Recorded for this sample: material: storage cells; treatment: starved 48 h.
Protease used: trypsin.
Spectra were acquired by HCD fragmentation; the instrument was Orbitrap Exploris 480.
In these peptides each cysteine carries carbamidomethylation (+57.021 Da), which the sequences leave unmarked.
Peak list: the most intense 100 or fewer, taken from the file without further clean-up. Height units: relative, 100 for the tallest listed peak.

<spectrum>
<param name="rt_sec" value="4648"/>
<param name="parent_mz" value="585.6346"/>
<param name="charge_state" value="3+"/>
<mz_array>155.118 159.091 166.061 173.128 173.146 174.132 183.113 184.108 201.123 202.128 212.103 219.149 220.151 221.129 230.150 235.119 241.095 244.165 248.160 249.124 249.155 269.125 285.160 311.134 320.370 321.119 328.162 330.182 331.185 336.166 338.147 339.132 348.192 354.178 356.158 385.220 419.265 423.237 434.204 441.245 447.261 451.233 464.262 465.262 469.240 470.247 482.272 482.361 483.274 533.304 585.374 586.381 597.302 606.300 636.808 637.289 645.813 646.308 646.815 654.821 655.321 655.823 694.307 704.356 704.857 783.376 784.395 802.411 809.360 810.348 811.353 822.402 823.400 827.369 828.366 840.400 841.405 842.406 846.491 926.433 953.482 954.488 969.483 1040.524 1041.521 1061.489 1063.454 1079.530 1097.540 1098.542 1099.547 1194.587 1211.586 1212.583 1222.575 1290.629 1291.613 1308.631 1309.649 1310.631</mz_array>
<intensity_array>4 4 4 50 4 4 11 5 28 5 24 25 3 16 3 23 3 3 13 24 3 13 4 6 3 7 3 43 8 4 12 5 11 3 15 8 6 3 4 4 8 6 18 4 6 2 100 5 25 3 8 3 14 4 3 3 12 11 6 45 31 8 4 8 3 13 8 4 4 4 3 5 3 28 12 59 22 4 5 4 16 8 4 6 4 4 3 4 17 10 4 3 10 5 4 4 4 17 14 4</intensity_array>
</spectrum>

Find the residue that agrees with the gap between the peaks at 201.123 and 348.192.
The peaks are 147.069 apart, matching phenylalanine (F) with residue mass 147.068.

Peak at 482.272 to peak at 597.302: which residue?
Observed 115.030, residue mass 115.027, matched to aspartate (D).

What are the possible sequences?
{"VTFVPNGSIGWDPHTK": "99%"}

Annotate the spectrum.
immonium W = 159.091; a2 = 173.128; a2 isotope = 174.132; b2-H2O = 183.113; y3-H2O++ = 184.108; b2 = 201.123; b2 isotope = 202.128; int. PN = 212.103; int. TF-CO = 221.129; y2-H2O = 230.150; int. PH = 235.119; y2 = 248.160; int. TF = 249.124; int. PNG = 269.125; b3-H2O = 330.182; b3-H2O isotope = 331.185; int. PHT = 336.166; b3 = 348.192; int. PNGS = 356.158; y3 = 385.220; a4 = 419.265; b4 = 447.261; y4-H2O = 464.262; y4-H2O isotope = 465.262; int. PNGSI = 469.240; int. PNGSI isotope = 470.247; y4 = 482.272; y4 isotope = 483.274; y5 = 597.302; y11++ = 606.300; y12-H2O++ = 645.813; y12++ = 654.821; y12++ isotope = 655.321; y12++ 2nd isotope = 655.823; y13++ = 704.356; y13++ isotope = 704.857; y6 = 783.376; b8-H2O = 784.395; b8 = 802.411; y7-H2O = 822.402; y7-H2O isotope = 823.400; y7 = 840.400; y7 isotope = 841.405; y7 2nd isotope = 842.406; y8 = 953.482; y8 isotope = 954.488; y9 = 1040.524; y9 isotope = 1041.521; y10-H2O = 1079.530; y10 = 1097.540; y10 isotope = 1098.542; y10 2nd isotope = 1099.547; y11 = 1211.586; y11 isotope = 1212.583; y12-H2O = 1290.629; y12-NH3 = 1291.613; y12 = 1308.631